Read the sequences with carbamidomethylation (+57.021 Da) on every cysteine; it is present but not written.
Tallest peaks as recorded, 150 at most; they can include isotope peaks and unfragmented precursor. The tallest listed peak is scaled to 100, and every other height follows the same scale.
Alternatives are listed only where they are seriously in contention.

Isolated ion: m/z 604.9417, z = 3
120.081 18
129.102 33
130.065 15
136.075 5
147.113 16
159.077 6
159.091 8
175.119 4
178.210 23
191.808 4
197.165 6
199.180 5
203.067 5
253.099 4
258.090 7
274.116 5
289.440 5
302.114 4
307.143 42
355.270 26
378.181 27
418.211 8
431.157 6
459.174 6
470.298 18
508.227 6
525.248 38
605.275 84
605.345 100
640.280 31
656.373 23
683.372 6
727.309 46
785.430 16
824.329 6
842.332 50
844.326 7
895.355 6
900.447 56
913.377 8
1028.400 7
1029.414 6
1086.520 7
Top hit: KLIDWEDADSDFACK - 0.99
Share of listed intensity explained: 63%
Bonds covered: 12 of 14
Protein: Carbonyl reductase [NADPH] 3-like (LOC113494468, A0A7E5VJZ7)
Annotated peaks: F immonium 120.081; y1-H2O 129.102; y1 147.113; W immonium 159.091; internal DS 203.067; internal DW-CO 274.116; internal DW 302.114; y2 307.143; b3 355.270; y3 378.181; internal DWE 431.157; b4 470.298; y4-NH3 508.227; y4 525.248; y5 640.280; b5 656.373; y6 727.309; b6 785.430; y7-H2O 824.329; y7 842.332; y8-H2O 895.355; b7 900.447; y8 913.377; y9 1028.400; b9 1086.520

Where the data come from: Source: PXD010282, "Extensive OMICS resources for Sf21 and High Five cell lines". Organisms in this study: Spodoptera frugiperda and Trichoplusia ni. The sample: strain: High Five; material: cells; extract: tryptic peptides, high pH reversed-phase prefractionated; method: MaxQuant Andromeda peak list, HCD FTMS. The peptides result from digestion with trypsin. The peak lists were processed by MaxQuant, which moves fragments of known charge to their 1+ m/z.